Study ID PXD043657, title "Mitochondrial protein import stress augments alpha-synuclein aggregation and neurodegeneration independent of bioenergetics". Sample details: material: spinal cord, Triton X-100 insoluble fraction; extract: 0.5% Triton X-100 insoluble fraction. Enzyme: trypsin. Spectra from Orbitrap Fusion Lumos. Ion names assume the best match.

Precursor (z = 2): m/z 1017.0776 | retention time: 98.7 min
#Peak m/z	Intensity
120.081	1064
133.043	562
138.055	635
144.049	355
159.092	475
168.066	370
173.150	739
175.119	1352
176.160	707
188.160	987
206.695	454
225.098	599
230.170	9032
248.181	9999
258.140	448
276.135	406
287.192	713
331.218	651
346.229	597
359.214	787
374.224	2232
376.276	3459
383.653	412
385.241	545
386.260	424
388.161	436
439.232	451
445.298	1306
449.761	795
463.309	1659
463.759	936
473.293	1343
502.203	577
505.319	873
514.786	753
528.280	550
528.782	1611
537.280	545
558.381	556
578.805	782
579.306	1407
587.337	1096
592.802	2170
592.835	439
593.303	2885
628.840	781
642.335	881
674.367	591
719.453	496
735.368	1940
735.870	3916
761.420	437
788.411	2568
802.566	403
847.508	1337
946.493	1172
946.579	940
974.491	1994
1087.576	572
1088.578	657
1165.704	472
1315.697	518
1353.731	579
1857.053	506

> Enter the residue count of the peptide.
Peptide length = 15 residues.

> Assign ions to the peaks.
W immonium (159.09), whole tag (230.17), b1 (287.19), a2 (346.23), b2 (374.22), y1 (376.28), internal SNW (388.16), a3 (445.30), b3 (473.29), internal NSNW (502.20), y2 (505.32), b4 (587.34), b5 (674.37), y4 (719.45), b6 (788.41), y6 (847.51), a7 (946.49), y7 (946.58), b7 (974.49), b8 (1087.58), b8+i (1088.58)

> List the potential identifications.
(+229.16)-GSVNSNWIVGATLEK(+229.16) [very high]

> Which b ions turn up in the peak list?
b1, b2, b3, b4, b5, b6, b7 and b8.